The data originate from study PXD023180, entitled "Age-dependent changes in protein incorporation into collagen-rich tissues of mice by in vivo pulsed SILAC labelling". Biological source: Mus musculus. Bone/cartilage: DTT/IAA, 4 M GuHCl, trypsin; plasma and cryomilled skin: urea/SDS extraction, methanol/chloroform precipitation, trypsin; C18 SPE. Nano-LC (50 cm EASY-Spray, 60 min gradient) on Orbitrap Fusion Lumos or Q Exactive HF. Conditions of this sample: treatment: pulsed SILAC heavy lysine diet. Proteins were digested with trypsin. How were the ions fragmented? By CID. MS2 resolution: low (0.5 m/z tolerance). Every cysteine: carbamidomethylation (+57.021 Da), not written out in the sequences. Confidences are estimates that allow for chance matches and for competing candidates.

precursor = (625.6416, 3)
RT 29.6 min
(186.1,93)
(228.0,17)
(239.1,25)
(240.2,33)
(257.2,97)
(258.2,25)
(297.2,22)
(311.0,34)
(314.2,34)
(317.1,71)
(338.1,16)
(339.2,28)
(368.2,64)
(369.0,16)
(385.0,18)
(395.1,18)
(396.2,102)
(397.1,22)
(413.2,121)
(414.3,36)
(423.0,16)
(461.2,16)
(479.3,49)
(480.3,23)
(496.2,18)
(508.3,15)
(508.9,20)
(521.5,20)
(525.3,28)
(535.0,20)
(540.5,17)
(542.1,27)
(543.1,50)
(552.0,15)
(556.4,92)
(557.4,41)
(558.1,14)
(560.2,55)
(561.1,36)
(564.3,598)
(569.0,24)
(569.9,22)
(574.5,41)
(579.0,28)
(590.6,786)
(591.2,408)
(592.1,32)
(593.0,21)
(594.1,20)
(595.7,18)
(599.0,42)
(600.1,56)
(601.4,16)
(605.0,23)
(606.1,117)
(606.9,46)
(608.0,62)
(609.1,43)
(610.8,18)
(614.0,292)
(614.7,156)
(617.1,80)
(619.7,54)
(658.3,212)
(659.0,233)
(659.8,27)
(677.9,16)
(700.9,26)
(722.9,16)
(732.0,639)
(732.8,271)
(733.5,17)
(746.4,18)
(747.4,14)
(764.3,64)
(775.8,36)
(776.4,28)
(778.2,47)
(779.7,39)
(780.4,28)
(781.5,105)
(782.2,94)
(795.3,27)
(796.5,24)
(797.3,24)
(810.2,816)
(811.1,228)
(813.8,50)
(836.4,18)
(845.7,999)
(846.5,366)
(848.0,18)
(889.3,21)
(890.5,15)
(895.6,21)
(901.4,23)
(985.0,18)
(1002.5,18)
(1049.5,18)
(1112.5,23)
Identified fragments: y3 at 317.1 | y10++ at 479.3 | y12++ at 556.4 | y15++ at 732.0 | y16++ at 781.5 | y17++ at 810.2 | y18++ at 845.7 | y18+++ at 564.3 | b2 at 186.1 | b3 at 257.2 | b4 at 314.2 | b5 at 413.2 | b6 at 560.2 | b7 at 617.1 | b8 at 764.3 | b3-H2O at 239.1 | b5-NH3 at 396.2 | y14++ or y7-NH3 at 658.3 | b5-NH3 M+1 at 397.1 | b5 M+1 at 414.3
Possible identities:
  GQAGVM(ox)GFPGPKGTAGEP(ox)GK, 70%
  anything else, 30%